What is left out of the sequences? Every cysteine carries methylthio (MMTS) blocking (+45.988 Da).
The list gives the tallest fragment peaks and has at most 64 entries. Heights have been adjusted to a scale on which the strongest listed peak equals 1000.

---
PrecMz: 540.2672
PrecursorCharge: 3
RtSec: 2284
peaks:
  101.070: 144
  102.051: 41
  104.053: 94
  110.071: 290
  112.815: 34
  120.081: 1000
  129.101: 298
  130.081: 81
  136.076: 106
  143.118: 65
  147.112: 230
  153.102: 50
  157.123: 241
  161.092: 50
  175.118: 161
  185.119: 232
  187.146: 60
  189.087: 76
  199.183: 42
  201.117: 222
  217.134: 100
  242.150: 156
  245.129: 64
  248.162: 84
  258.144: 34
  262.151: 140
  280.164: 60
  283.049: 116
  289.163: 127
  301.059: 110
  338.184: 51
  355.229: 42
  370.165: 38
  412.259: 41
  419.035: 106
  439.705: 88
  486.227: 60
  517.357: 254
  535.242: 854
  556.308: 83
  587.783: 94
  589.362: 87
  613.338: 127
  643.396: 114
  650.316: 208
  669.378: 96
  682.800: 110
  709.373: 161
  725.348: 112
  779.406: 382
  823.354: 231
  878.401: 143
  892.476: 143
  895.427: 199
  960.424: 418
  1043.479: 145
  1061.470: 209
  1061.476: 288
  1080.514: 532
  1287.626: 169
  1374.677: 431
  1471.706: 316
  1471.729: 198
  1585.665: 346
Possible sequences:
#1 FPSLLTHNENMSTK (confidence 99%)
Modified residues: none | Mass error: -1.4 ppm | Matched intensity: 36% | Bond coverage: 9 of 13
What each peak is:
147.112 y1+
248.162 y2+
823.354 y7+
960.424 y8+
1061.470 y9+
587.783 y10++
1287.626 y11+
1374.677 y12+
1471.729 y13+
245.129 b2+
129.101 y1-H2O+
892.476 b8-H2O+
217.134 a2+
104.053 imm(M)
110.071 imm(H)
120.081 imm(F)

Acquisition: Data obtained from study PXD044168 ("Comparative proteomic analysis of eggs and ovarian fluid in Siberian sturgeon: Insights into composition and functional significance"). The sample was sourced from Acipenser baerii. Proteins were digested with trypsin. Acquisition instrument: Orbitrap Exploris 480.